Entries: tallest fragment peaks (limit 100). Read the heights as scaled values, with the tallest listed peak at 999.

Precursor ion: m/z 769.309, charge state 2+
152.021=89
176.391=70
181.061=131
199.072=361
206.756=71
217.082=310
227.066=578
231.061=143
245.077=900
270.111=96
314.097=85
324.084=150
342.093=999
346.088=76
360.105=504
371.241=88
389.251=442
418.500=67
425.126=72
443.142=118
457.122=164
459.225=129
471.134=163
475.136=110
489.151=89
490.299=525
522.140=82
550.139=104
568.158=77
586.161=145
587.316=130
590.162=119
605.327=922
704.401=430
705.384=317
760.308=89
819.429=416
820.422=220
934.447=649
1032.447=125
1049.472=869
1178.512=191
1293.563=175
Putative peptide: EDDEDDDVDTKK(gg)
How sure: leaning
Runners-up: EDDEDDDVDTK(gg)K [doubtful]
Positional isomers that this scan does not fully resolve.
Protein match: Prothymosin alpha (PTMA, P06454); Residues: 93-104; Species: Homo sapiens; Measured neutral mass: 1536.603 Da
Labelled peaks, taking the likeliest candidate: 389.251 (y(2)); 490.299 (y(3)); 605.327 (y(4)); 704.401 (y(5)); 819.429 (y(6)); 934.447 (y(7)); 1049.472 (y(8)); 1178.512 (y(9)); 1293.563 (y(10)); 245.077 (b(2)); 360.105 (b(3)); 489.151 (b(4)); 371.241 (y(2)-H2O); 587.316 (y(4)-H2O); 1032.447 (y(8)-NH3); 227.066 (b(2)-H2O); 342.093 (b(3)-H2O); 471.134 (b(4)-H2O); 586.161 (b(5)-H2O); 217.082 (a(2)); 760.308 (p-H2O²⁺); 231.061 (internal DD); 346.088 (internal DDD); 475.136 (internal DDED)

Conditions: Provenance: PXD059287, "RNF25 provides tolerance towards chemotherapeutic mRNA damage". The biological material was derived from Homo sapiens. Conditions of this sample: strain: HAP1; material: cells; dose: 5 µM; time: 4 hours; extract: diGly (ubiquitin remnant) peptide enrichment. Digestion of the proteins employed trypsin. Mass spectrometer Q Exactive Plus, fragmentation HCD.